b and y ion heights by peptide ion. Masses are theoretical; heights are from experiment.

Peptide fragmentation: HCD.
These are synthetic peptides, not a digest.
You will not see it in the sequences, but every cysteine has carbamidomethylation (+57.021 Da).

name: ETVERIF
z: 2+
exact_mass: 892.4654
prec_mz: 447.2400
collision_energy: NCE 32
peaks:
  - [166.086, 0.190, "y1"]
  - [231.098, 0.040, "b2"]
  - [279.170, 0.030, "y2"]
  - [332.195, 0.030, "y5^2"]
  - [435.271, 0.350, "y3"]
  - [564.314, 1.000, "y4"]
  - [615.310, 0.040, "b5"]
  - [663.382, 0.690, "y5"]
  - [764.430, 0.110, "y6"]

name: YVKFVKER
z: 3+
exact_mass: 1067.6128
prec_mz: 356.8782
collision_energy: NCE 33
peaks:
  - [175.119, 0.340, "y1"]
  - [263.139, 0.020, "b2"]
  - [266.166, 0.020, "y4^2"]
  - [304.162, 0.240, "y2"]
  - [339.700, 0.060, "y5^2"]
  - [403.748, 0.220, "y6^2"]
  - [432.257, 0.380, "y3"]
  - [453.282, 0.060, "y7^2"]
  - [531.325, 0.450, "y4"]
  - [538.302, 0.050, "b4"]
  - [678.393, 1.000, "y5"]
  - [806.488, 0.060, "y6"]

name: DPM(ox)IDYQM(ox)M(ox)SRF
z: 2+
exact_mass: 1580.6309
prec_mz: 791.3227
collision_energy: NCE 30
peaks:
  - [166.086, 0.020, "y1"]
  - [213.087, 0.140, "b2"]
  - [322.187, 0.110, "y2"]
  - [360.122, 0.980, "b3"]
  - [409.219, 0.200, "y3"]
  - [473.206, 0.430, "b4"]
  - [497.710, 0.030, "y7^2"]
  - [556.255, 0.170, "y4"]
  - [588.233, 0.280, "b5"]
  - [611.765, 0.020, "y9^2"]
  - [685.283, 0.100, "y10^2"]
  - [703.290, 0.250, "y5"]
  - [733.809, 0.340, "y11^2"]
  - [751.297, 0.100, "b6"]
  - [831.349, 0.280, "y6"]
  - [879.355, 0.050, "b7"]
  - [994.412, 0.410, "y7"]
  - [1109.439, 1.000, "y8"]
  - [1222.523, 0.420, "y9"]
  - [1369.558, 0.080, "y10"]

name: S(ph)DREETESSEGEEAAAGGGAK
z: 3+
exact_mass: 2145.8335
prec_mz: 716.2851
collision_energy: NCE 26
peaks:
  - [147.113, 0.140, "y1"]
  - [218.150, 0.050, "y2"]
  - [275.171, 0.040, "y3"]
  - [332.193, 0.060, "y4"]
  - [389.214, 0.470, "y5"]
  - [460.251, 0.560, "y6"]
  - [531.289, 0.820, "y7"]
  - [567.257, 0.080, "y13^2"]
  - [602.326, 0.930, "y8"]
  - [644.222, 0.110, "b11^2"]
  - [697.219, 0.140, "b5"]
  - [708.744, 0.120, "b12^2"]
  - [731.368, 0.910, "y9"]
  - [773.265, 0.110, "b13^2"]
  - [798.267, 0.170, "b6"]
  - [808.783, 0.080, "b14^2"]
  - [860.411, 0.280, "y10"]
  - [917.432, 1.000, "y11"]
  - [927.309, 0.420, "b7"]
  - [1014.341, 0.290, "b8"]
  - [1046.475, 0.150, "y12"]
  - [1101.373, 0.120, "b9"]
  - [1230.416, 0.240, "b10"]
  - [1287.437, 0.120, "b11"]

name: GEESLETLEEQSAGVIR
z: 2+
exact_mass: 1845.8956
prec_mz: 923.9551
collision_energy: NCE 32
peaks:
  - [175.119, 0.170, "y1"]
  - [187.071, 0.380, "b2"]
  - [288.203, 0.170, "y2"]
  - [316.114, 0.180, "b3"]
  - [387.271, 0.050, "y3"]
  - [403.146, 0.130, "b4"]
  - [444.293, 0.230, "y4"]
  - [515.330, 0.160, "y5"]
  - [516.230, 0.070, "b5"]
  - [602.362, 0.320, "y6"]
  - [645.273, 0.050, "b6"]
  - [730.421, 0.350, "y7"]
  - [746.320, 0.040, "b7"]
  - [859.463, 0.570, "y8"]
  - [988.506, 1.000, "y9"]
  - [1101.590, 0.600, "y10"]
  - [1202.638, 0.910, "y11"]
  - [1331.680, 0.670, "y12"]
  - [1444.764, 0.130, "y13"]
  - [1531.796, 0.080, "y14"]
  - [1660.839, 0.020, "y15"]

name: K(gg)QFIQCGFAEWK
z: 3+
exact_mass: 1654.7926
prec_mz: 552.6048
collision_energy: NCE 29
peaks:
  - [147.113, 0.310, "y1"]
  - [316.182, 0.060, "b4^2"]
  - [333.192, 0.670, "y2"]
  - [340.674, 0.070, "y5^2"]
  - [371.204, 0.310, "b2"]
  - [449.200, 0.130, "y7^2"]
  - [460.226, 0.060, "b6^2"]
  - [462.235, 0.120, "y3"]
  - [518.272, 0.740, "b3"]
  - [533.272, 0.680, "y4"]
  - [631.356, 0.930, "b4"]
  - [680.340, 0.390, "y5"]
  - [737.362, 1.000, "y6"]
  - [759.415, 0.280, "b5"]
  - [897.392, 0.960, "y7"]
  - [1025.451, 0.180, "y8"]